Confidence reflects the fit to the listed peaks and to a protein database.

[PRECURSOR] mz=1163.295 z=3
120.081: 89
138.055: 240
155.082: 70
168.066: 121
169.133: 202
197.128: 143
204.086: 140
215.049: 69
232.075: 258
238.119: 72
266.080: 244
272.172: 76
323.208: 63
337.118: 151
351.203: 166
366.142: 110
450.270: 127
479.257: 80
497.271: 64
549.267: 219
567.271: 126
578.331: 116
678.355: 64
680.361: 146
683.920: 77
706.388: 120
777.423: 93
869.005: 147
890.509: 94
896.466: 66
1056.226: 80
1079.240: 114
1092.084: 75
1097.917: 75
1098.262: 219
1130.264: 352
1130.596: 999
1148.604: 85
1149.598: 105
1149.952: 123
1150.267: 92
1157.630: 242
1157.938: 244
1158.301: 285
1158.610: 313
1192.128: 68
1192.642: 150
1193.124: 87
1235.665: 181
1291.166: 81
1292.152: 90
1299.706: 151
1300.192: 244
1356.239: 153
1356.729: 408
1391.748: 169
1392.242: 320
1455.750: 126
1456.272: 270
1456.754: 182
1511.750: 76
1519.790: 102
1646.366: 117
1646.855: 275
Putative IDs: {"VPGPVQQALQSAEMSLDEIEQVILVGGATRVPR": "90%"}
Modifications: none; Calculated mass: 3486.8505 Da; Intensity explained: 55%; Backbone bonds with an ion: 13 of 32; Observed mass: 3486.863 Da; Stretches of unproven order: G3-P4, A12-E13, M14-D17, E18-V31, P32-R33
Marked peaks: 169.133 a2; 197.128 b2; 272.172 y2; 323.208 a4; 351.203 b4; 450.270 b5; 578.331 b6; 706.388 b7; 777.423 b8; 869.005 y16(2+); 890.509 b9; 1092.084 y20(2+); 1097.917 y31(3+); 1098.262 y31(3+) M+1; 1130.264 y32(3+); 1130.596 y32(3+) M+1; 1157.630 precursor-NH3(3+); 1158.610 b12-H2O; 1192.128 y22(2+); 1235.665 y23(2+); 1291.166 y24-NH3(2+); 1299.706 y24(2+); 1356.239 y25(2+); 1356.729 y25(2+) M+1; 1391.748 y26(2+); 1392.242 y26(2+) M+1; 1455.750 y27(2+); 1519.790 y28(2+); 1646.366 y31(2+); 1646.855 y31(2+) M+1

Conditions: The sample was prepared from Homo sapiens. Conditions of this sample: extract: whole proteome; method: triplex SILAC (light/medium/heavy), basic reversed-phase fractionation, Q Exactive; silac mix: light DMSO, medium lenalidomide 1 uM, heavy lenalidomide 10 uM; fraction: 02. Digest: trypsin. The fragments were produced by HCD.